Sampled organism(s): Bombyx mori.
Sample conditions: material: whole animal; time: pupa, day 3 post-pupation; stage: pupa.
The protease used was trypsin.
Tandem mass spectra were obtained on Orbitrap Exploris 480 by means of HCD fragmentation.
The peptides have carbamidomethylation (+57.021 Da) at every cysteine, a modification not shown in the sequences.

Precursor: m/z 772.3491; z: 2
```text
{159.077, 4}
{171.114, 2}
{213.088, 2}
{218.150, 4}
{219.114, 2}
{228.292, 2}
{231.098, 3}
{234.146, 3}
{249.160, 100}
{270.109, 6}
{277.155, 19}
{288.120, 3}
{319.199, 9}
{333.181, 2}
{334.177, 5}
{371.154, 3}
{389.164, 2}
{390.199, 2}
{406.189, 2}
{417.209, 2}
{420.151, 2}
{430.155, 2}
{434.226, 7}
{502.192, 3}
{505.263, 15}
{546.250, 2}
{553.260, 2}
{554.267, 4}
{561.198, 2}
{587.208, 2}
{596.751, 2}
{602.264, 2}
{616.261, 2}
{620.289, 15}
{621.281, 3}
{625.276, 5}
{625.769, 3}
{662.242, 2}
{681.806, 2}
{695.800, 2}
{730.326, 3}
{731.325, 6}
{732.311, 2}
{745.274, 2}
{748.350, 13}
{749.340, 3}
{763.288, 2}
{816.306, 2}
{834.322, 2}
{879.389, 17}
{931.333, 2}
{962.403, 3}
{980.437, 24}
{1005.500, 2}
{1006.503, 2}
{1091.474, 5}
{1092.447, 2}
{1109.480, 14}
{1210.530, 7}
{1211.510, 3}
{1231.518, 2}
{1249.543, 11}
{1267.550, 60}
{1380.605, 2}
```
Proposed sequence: YIGTETMQDADTAK (prob. 99%)
Mods: none | Molecular formula: C64H102N16O26S | Error: -2.3 ppm | Matched intensity: 81% | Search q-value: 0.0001 | Stretches of unproven order: Y1-I2, A13-K14
Ion assignments: 159.077 internal GT, 171.114 internal IG, 213.088 internal TE-H2O, 218.150 y2, 231.098 internal TE, 249.160 a2, 270.109 internal GTE-H2O, 277.155 b2, 288.120 internal GTE, 319.199 y3, 334.177 b3, 430.155 internal QDAD, 434.226 y4, 505.263 y5, 620.289 y6, 625.276 y12-H2O²⁺, 625.769 y12-NH3²⁺, 731.325 y7-NH3, 748.350 y7, 879.389 y8, 980.437 y9, 1091.474 y10-H2O, 1109.480 y10, 1210.530 y11, 1249.543 y12-H2O, 1267.550 y12